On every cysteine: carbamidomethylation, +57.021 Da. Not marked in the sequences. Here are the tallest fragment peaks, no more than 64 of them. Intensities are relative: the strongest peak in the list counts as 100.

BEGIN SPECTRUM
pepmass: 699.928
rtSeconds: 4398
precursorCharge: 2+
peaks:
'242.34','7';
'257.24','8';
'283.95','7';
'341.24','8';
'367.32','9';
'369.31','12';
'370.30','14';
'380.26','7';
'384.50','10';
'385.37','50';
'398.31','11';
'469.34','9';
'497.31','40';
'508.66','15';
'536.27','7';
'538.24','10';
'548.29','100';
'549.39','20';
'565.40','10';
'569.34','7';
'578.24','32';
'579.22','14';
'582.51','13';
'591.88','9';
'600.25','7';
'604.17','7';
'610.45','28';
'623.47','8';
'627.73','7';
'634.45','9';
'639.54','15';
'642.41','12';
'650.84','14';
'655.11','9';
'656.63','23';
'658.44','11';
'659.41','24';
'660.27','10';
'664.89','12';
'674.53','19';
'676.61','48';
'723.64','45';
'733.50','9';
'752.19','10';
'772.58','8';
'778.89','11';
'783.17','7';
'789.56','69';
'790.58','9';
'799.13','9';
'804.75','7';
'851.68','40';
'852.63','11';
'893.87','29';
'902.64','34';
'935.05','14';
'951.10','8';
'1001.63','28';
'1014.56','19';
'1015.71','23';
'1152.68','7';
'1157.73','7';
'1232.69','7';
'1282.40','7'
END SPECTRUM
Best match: GAIGVVLLQYPIR
Assignment confidence: firm, 99%
Next best: none
Modifications: none
Chemical formula: C66H111N17O16
Theoretical neutral mass: 1397.8395 Da
Matched intensity: 59%
Bond coverage: 7 of 12
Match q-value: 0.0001
Protein: Uncharacterized protein (A0A8D0IXJ1)
Protein positions: 113-125
Species: Sus scrofa
Order taken from the database: G1-I3, G4-V5, P11-R13
What each peak is:
- 242.34: b3
- 367.32: y3-H2O
- 370.30: a5
- 380.26: b5-H2O
- 385.37: y3
- 398.31: b5
- 497.31: b6
- 548.29: y4
- 549.39: y4 13C
- 582.51: a7
- 610.45: b7
- 658.44: y5-H2O
- 659.41: y5-NH3
- 660.27: y5-NH3 13C
- 676.61: y5
- 723.64: b8
- 772.58: y6-NH3
- 789.56: y6
- 790.58: y6 13C
- 851.68: b9
- 852.63: b9 13C
- 902.64: y7
- 1001.63: y8
- 1014.56: b10
- 1157.73: y10

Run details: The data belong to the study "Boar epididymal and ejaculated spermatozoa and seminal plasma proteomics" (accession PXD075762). Taxon: Sus scrofa domesticus. The study characterises the proteomes of boar epididymal spermatozoa, ejaculated spermatozoa and seminal plasma to identify seminal plasma proteins bound to ejaculated sperm. Pooled samples from several boars were separated by SDS-PAGE into 20 gel bands each, and each band was analysed by nanoLC-MS/MS, in technical triplicate for the sperm samples. Sample conditions: strain: Pietrain; material: epididymal spermatozoa; health: mature fertile; fraction: gel band 14; extract: SDS extraction, SDS-PAGE in-gel tryptic digest. Digestion of the proteins employed trypsin. Mass spectrometer LTQ Orbitrap Velos, fragmentation CID. Fragments were measured at unit resolution, so match them within 0.5 m/z.